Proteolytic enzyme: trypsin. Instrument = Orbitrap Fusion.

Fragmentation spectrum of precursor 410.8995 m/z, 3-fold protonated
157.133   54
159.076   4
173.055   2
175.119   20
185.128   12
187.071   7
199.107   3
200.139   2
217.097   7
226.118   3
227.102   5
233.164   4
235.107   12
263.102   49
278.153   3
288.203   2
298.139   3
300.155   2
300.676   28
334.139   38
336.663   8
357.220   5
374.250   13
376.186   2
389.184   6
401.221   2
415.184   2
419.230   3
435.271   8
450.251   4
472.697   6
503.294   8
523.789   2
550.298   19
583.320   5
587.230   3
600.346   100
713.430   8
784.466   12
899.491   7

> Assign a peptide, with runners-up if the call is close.
ALFDALPEAKR (99%)

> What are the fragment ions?
157.133 [a2]; 159.076 [DA-CO internal]; 175.119 [y1]; 185.128 [b2]; 187.071 [DA internal]; 199.107 [PE-CO internal]; 200.139 [AK internal]; 227.102 [PE internal]; 235.107 [FD-CO internal]; 263.102 [FD internal]; 298.139 [PEA internal]; 300.155 [DAL internal]; 300.676 [y5++]; 334.139 [FDA internal]; 357.220 [y6++]; 374.250 [y3]; 376.186 [LFD internal]; 450.251 [y8++]; 503.294 [y4]; 523.789 [y9++]; 583.320 [y5-NH3]; 600.346 [y5]; 713.430 [y6]; 784.466 [y7]; 899.491 [y8]

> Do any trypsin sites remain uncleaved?
Number missed: 1, directly after K10.